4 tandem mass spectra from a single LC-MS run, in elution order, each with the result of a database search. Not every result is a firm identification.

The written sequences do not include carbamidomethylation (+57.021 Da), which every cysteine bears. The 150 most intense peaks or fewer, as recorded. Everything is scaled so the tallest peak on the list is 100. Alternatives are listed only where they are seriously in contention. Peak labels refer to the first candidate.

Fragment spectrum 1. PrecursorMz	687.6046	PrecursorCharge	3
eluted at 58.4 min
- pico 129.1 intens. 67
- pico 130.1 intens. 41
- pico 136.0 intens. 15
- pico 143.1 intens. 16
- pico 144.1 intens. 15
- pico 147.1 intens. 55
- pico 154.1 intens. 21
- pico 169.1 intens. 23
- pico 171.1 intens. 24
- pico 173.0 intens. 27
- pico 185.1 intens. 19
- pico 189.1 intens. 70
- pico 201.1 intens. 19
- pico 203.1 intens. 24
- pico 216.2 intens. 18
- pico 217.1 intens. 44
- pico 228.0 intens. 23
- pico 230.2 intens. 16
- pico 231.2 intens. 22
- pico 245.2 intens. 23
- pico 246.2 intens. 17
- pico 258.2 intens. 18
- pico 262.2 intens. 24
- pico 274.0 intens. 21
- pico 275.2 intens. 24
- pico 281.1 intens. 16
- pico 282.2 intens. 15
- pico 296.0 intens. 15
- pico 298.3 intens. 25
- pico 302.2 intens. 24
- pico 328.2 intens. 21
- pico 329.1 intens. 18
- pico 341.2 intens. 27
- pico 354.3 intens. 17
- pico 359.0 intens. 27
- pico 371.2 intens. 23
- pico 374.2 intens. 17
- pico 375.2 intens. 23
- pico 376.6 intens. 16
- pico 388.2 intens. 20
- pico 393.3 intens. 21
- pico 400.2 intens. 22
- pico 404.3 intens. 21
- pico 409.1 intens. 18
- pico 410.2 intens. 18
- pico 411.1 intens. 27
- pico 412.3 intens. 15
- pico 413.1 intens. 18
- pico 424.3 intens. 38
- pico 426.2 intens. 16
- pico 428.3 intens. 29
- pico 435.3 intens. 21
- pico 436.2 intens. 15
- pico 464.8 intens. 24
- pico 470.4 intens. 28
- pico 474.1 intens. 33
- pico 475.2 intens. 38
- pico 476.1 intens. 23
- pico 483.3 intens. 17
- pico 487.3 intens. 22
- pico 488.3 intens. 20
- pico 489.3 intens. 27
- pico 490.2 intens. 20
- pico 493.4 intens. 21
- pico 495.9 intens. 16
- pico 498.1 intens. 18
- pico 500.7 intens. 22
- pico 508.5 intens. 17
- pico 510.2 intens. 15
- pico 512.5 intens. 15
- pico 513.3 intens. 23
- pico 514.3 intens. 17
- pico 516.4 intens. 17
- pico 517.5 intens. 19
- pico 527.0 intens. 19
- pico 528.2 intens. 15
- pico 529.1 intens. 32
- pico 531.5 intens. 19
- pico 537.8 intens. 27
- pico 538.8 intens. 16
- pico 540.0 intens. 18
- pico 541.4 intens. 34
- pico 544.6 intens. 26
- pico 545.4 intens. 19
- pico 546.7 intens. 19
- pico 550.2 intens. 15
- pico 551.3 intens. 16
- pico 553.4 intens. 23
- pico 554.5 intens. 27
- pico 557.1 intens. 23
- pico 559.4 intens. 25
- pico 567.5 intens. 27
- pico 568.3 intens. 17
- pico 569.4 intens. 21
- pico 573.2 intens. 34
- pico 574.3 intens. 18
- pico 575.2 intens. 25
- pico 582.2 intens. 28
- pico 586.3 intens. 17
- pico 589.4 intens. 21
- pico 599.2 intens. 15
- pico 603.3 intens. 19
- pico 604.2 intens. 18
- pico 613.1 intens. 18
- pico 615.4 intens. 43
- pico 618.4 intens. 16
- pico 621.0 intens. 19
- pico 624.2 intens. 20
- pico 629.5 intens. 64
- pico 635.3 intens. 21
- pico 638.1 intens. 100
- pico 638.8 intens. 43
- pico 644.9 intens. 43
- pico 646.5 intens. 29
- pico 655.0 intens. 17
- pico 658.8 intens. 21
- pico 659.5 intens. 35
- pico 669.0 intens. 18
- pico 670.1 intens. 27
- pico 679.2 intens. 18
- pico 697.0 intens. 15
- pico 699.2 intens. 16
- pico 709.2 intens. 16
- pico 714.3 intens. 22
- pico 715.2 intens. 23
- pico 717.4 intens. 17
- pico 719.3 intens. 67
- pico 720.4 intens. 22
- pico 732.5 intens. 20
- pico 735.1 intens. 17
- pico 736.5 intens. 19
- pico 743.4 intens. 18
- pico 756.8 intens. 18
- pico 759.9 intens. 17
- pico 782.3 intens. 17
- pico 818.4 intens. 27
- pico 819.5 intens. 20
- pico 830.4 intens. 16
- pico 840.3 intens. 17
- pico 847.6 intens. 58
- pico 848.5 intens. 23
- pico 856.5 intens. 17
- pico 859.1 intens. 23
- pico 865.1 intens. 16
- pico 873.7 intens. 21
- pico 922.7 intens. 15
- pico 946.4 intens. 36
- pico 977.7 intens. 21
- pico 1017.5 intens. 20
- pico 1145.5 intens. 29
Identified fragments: 147.1 y1, 275.2 y2, 374.2 y3, 489.3 y4, 603.3 y5, 732.5 y6, 847.6 y7, 424.3 y7++, 1017.5 y9, 217.1 b2, 274.0 b3, 129.1 y1-H2O, 189.1 a2, 474.1 y8++ or b9-H3PO4++, 946.4 y8 or b9-H3PO4, 848.5 y7 iso1
Likeliest peptide: SEGDEES[Phospho]DDAVDENDVKK (almost certain, 99%)

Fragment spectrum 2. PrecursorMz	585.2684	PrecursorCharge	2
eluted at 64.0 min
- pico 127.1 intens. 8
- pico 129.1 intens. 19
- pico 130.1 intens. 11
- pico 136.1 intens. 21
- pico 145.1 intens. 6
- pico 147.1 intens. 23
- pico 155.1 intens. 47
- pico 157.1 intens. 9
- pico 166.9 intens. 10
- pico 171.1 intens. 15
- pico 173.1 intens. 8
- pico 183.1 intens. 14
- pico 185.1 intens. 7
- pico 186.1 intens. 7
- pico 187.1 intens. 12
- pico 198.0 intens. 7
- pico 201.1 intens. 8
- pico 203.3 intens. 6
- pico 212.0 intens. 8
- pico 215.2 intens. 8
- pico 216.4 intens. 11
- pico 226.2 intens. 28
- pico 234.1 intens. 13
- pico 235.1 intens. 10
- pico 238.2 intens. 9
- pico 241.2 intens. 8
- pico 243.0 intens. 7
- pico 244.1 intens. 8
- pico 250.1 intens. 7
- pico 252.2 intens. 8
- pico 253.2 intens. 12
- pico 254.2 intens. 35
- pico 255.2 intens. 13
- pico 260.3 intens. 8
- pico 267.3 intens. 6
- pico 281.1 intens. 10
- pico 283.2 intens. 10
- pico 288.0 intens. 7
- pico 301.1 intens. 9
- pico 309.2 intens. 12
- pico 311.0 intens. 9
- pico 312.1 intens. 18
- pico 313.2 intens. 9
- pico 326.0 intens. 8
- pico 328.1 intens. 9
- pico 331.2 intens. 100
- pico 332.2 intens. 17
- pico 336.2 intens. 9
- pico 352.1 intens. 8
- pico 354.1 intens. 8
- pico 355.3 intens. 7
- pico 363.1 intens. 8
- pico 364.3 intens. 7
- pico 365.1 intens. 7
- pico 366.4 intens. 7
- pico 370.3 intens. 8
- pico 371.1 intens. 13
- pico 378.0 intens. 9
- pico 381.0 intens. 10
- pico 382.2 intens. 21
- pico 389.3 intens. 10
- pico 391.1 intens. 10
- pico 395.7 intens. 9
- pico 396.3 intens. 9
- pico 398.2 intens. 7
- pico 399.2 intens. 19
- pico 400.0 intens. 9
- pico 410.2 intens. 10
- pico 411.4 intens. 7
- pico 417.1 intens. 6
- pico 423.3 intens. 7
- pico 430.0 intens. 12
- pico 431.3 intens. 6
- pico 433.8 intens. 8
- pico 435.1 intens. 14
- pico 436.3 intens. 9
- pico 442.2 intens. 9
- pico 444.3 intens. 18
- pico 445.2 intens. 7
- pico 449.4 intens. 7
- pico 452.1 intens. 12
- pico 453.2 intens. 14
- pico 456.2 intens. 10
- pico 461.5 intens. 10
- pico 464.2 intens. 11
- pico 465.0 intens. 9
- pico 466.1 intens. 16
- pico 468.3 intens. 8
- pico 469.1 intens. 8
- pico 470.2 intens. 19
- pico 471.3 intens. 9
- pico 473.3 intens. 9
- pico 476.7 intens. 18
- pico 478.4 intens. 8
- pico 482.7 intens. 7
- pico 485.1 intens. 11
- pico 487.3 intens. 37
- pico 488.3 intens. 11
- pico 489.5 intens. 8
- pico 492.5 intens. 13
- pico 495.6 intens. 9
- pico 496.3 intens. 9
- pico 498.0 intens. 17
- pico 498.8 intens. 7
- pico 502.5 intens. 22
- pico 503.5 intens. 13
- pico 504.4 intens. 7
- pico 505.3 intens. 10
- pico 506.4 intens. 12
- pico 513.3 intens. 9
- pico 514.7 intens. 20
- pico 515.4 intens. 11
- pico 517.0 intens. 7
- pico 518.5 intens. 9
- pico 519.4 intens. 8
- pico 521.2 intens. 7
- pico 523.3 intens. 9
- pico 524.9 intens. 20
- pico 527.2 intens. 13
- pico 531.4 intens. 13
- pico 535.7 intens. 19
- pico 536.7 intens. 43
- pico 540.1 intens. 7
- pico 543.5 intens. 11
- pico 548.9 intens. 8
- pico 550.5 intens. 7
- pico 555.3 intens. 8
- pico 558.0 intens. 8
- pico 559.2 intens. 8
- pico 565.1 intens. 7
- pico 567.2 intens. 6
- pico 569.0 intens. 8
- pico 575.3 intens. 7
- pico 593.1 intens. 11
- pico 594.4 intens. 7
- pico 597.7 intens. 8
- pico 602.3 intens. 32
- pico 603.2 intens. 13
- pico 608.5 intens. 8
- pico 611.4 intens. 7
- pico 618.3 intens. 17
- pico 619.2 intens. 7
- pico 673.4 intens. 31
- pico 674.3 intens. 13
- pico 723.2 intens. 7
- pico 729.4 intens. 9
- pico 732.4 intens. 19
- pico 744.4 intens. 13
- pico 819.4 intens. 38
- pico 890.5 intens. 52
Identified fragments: 147.1 y1, 234.1 y2, 331.2 y3, 444.3 y4, 531.4 y5, 602.3 y6, 673.4 y7, 744.4 y8, 145.1 b2, 312.1 b3, 129.1 y1-H2O, 127.1 b2-H2O, 328.1 b4-H3PO4, 399.2 b5-H3PO4, 470.2 b6-H3PO4, 398.2 a4, 513.3 y5-H2O or y10++, 536.7 p-H3PO4++, 603.2 y6 iso1, 674.3 y7 iso1
Likeliest peptide: SGS[Phospho]NAAASLPSK (about even, 60%); else S[Phospho]GSNAAASLPSK (about even, 40%)
These differ only in where the modification sits.

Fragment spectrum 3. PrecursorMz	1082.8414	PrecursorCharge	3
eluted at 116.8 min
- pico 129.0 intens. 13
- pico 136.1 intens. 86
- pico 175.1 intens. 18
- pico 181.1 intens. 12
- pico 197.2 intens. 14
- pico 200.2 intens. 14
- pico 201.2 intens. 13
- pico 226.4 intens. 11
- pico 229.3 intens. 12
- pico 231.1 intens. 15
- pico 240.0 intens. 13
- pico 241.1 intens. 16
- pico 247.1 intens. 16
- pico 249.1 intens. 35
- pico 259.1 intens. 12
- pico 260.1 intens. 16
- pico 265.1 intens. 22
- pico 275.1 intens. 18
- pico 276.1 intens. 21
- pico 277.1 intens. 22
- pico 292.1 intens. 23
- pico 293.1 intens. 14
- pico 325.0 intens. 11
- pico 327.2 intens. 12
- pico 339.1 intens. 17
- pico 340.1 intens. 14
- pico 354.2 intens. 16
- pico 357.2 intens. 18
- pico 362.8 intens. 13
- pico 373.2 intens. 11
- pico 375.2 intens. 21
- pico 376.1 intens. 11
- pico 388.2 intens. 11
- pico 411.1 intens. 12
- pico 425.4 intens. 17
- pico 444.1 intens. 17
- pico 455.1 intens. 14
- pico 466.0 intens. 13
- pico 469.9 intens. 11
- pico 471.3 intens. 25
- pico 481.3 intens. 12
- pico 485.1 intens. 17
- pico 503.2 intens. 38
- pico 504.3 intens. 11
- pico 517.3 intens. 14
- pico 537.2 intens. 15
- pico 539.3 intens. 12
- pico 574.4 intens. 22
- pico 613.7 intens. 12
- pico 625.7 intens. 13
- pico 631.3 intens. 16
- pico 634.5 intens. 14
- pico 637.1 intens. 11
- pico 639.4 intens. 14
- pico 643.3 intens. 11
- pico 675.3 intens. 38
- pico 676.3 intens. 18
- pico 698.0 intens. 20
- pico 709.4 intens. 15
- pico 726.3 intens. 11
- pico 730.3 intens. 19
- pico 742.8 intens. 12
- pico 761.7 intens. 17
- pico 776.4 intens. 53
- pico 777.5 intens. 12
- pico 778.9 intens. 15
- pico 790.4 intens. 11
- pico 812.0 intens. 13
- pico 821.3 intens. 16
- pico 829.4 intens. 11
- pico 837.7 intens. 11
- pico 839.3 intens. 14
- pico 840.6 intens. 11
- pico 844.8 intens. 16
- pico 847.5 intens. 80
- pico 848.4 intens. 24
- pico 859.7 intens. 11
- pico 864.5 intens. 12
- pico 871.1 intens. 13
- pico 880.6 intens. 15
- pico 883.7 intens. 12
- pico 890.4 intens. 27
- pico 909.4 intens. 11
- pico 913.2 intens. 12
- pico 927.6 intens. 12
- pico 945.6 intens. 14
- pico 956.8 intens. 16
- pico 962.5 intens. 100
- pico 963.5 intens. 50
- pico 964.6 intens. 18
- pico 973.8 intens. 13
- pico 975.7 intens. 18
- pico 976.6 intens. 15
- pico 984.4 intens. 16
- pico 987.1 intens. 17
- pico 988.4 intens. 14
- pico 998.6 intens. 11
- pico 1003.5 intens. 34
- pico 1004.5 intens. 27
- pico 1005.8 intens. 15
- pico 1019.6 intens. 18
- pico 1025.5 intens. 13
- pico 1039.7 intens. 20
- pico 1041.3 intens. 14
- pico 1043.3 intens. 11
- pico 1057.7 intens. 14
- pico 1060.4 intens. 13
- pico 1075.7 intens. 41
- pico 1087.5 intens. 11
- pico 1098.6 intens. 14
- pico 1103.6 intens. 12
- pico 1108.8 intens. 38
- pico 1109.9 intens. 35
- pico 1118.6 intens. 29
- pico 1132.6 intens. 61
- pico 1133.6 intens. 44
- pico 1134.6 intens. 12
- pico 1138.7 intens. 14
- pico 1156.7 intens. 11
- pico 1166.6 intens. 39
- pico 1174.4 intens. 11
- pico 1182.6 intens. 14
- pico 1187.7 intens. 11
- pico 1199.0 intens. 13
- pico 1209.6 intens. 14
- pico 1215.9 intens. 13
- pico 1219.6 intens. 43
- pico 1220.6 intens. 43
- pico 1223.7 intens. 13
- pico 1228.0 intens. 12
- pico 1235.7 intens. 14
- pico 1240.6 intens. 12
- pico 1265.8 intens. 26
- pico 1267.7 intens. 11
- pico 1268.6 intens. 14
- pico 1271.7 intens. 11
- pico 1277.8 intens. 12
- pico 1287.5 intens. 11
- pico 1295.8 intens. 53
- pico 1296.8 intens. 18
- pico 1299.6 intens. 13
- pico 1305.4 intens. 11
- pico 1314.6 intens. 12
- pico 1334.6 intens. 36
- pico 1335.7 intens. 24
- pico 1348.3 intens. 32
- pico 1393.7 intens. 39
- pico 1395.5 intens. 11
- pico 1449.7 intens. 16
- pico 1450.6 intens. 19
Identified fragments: 175.1 y1, 276.1 y2, 375.2 y3, 503.2 y4, 574.4 y5, 675.3 y6, 776.4 y7, 847.5 y8, 962.5 y9, 1075.7 y10, 1132.6 y11, 1219.6 y12, 1334.6 y13, 1449.7 y14, 927.6 y17++, 277.1 b2, 988.4 b8, 1393.7 b11, 778.9 b12++, 357.2 y3-H2O, 1003.5 b9-H3PO4, 1166.6 b10-H3PO4, 249.1 a2, 890.4 b8-H3PO4 or b14-H2O++, 136.1 immonium Y, 504.3 y4 iso1, 676.3 y6 iso1, 777.5 y7 iso1, 848.4 y8 iso1, 963.5 y9 iso1, 1004.5 b9-H3PO4 iso1, 1133.6 y11 iso1, 1335.7 y13 iso1
Likeliest peptide: IYT[Phospho]EASRSLYEYQLDDSGIDATTAQVTR (about even, 50%); else IYTEASRS[Phospho]LYEYQLDDSGIDATTAQVTR (less likely, 25%); else IYTEAS[Phospho]RSLYEYQLDDSGIDATTAQVTR (less likely, 20%)
These differ only in where the modification sits.

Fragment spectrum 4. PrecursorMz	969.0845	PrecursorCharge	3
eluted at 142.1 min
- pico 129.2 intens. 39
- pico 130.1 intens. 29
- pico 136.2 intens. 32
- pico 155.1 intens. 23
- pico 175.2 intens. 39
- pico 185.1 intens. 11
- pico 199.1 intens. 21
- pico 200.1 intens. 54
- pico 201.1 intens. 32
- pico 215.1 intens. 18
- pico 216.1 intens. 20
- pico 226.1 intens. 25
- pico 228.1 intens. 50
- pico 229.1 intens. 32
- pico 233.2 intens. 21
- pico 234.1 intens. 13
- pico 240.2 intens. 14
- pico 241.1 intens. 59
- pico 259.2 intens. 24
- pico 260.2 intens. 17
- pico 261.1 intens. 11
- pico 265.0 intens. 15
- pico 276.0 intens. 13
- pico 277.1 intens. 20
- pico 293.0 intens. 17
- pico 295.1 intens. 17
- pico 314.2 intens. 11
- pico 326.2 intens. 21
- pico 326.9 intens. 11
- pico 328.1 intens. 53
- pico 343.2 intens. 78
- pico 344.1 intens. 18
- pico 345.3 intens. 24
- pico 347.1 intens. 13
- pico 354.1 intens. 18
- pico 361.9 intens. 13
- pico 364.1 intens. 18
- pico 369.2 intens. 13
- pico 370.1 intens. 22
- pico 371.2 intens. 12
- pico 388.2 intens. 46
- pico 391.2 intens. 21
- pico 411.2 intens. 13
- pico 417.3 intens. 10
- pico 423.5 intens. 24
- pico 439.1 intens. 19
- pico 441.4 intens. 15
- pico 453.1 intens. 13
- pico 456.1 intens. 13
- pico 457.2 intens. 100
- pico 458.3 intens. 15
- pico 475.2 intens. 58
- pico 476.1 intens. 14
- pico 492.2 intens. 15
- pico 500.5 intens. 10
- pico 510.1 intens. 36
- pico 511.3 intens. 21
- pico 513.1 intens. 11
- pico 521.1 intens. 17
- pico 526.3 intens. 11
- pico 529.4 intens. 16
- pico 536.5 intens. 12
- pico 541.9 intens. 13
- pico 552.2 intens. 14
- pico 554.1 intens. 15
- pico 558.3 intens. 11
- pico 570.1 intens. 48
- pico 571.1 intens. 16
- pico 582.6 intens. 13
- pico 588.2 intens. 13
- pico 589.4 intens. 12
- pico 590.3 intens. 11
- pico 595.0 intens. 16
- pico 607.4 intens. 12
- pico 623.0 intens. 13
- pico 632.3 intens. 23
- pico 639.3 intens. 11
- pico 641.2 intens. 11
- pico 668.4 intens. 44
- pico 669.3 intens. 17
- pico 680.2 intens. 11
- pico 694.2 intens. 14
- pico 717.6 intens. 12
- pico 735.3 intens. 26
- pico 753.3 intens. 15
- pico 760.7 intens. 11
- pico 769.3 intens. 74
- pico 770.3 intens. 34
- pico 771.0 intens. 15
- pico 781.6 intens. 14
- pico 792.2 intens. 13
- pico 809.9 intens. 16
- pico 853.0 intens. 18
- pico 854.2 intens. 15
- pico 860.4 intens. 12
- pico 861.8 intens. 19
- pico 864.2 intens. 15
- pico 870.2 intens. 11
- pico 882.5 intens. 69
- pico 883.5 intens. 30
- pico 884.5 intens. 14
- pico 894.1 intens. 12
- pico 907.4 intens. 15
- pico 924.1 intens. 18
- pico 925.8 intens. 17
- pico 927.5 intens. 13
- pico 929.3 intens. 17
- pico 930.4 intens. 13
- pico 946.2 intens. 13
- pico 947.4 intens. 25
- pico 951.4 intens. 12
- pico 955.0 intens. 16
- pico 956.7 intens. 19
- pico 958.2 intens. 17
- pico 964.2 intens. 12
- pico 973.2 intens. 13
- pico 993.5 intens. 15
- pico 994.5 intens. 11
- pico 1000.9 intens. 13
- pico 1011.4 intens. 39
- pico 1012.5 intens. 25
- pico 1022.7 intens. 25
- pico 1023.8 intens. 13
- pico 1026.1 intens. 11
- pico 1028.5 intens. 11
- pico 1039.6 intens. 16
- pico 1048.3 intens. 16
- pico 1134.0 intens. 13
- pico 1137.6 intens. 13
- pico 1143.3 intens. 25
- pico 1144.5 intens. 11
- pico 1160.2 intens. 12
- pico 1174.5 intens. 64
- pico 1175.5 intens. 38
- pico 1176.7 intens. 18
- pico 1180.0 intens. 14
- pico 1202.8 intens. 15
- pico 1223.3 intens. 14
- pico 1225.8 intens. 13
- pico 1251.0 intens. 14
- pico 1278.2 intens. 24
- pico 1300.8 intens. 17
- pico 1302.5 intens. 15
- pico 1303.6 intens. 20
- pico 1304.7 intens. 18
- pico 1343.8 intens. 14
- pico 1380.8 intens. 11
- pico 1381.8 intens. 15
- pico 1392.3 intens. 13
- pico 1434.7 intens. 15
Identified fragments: 175.2 y1, 391.2 y3, 668.4 y5, 769.3 y6, 882.5 y7, 1011.4 y8, 1174.5 y9, 1303.6 y10, 1434.7 y11, 259.2 b2, 388.2 b3, 475.2 b4, 588.2 b5, 735.3 b6, 951.4 b8, 993.5 y8-H2O, 241.1 b2-H2O, 457.2 b4-H2O, 136.2 immonium Y, 458.3 b4-H2O iso1, 476.1 b4 iso1, 669.3 y5 iso1, 770.3 y6 iso1, 883.5 y7 iso1, 1175.5 y9 iso1, 1304.7 y10 iso1
Likeliest peptide: [Acetyl]-SEESLFESS[Phospho]PQKMEYEITNYSER (highly likely, 90%); else [Acetyl]-SEESLFES[Phospho]SPQKMEYEITNYSER (less likely, 10%)
These differ only in where the modification sits.

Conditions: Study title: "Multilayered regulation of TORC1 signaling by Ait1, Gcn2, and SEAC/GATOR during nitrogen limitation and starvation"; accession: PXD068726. Species sampled: Saccharomyces cerevisiae. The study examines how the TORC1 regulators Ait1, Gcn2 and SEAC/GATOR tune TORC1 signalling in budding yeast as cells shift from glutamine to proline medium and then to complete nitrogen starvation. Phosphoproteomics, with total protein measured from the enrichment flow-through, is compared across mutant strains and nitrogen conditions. The proteins underwent trypsin digestion. Mass spectrometer: Orbitrap Fusion Lumos. Low-resolution MS/MS; allow 0.5 m/z on fragment masses.